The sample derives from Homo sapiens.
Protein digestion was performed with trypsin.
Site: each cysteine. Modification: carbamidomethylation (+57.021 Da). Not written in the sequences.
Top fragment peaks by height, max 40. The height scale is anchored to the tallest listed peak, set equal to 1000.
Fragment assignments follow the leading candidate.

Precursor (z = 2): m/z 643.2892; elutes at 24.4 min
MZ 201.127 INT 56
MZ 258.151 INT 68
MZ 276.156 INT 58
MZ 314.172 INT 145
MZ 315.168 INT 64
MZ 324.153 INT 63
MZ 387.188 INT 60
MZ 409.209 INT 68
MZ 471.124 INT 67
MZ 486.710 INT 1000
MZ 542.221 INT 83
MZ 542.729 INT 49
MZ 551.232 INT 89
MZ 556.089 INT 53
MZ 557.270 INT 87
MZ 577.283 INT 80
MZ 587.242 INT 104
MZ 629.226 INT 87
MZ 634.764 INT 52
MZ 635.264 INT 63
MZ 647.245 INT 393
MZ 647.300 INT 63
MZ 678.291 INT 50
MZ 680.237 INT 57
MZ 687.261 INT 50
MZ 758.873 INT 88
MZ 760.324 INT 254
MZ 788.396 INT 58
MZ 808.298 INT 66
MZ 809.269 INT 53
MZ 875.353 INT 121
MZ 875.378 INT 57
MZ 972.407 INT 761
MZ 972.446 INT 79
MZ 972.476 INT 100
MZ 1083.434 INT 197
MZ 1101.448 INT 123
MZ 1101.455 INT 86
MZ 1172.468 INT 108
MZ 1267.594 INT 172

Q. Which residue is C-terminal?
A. Residue: lysine (K).

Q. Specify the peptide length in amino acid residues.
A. It contains 10 residues.

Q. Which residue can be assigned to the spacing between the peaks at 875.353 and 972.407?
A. The match is proline (P): gap 97.054, residue mass 97.053.

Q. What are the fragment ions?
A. 276.156 -> y2, 647.245 -> y4, 760.324 -> y5, 875.353 -> y6, 972.407 -> y7, 486.710 -> y7++, 1101.448 -> y8, 551.232 -> y8++, 1172.468 -> y9, 314.172 -> b3, 387.188 -> y3-NH3, 629.226 -> y4-H2O, 1083.434 -> y8-H2O, 542.221 -> y8-H2O++

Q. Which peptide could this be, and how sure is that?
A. {"LAEPDIY(+79.97)QEK": "99%"}

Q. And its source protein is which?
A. Ubiquitin carboxyl-terminal hydrolase 54 (USP54, Q70EL1), residues 1227 to 1236.

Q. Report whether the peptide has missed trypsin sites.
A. None present.

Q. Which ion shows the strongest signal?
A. Ion: y7++. m/z: 486.710. Corresponds to the last 7 residues (PDIYQEK), charge 2+.